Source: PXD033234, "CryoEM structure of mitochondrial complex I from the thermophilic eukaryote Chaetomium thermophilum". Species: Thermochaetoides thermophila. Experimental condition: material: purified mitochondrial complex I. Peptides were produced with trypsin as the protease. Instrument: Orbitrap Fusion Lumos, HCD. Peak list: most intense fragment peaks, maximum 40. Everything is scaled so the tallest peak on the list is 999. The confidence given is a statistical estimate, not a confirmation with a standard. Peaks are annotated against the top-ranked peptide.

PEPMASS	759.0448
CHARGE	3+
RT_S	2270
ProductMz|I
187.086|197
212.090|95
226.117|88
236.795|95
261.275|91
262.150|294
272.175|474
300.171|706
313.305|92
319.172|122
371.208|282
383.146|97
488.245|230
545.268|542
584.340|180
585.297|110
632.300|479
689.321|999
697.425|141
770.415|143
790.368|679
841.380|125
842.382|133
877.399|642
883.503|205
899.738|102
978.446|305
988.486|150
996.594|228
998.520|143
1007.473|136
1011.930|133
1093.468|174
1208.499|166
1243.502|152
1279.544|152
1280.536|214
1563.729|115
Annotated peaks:
262.150	y2
272.175	a2
300.171	b2
371.208	b3
488.245	y4
545.268	y5
585.297	b5
632.300	y6
689.321	y7
770.415	b7
790.368	y8
877.399	y9
883.503	b8
978.446	y10
988.486	y20++
996.594	b9
1093.468	y11
1208.499	y12
1279.544	y13
1280.536	y13 iso1
Top candidate: LWAVDKGIIADDTSTGSGPESR
Certainty: near certain
Alternatives: none in contention
Monoisotopic mass: 2274.1128 Da
Bonds covered: 16 of 21
Protein match: Glucosidase 2 subunit beta (CTHT_0046400, G0S9M2)
Location: 370-391
Protein's organism: Chaetomium thermophilum
Residues whose order the peaks leave open: L1-W2, V4-D5, K6-G7, P19-E20, S21-R22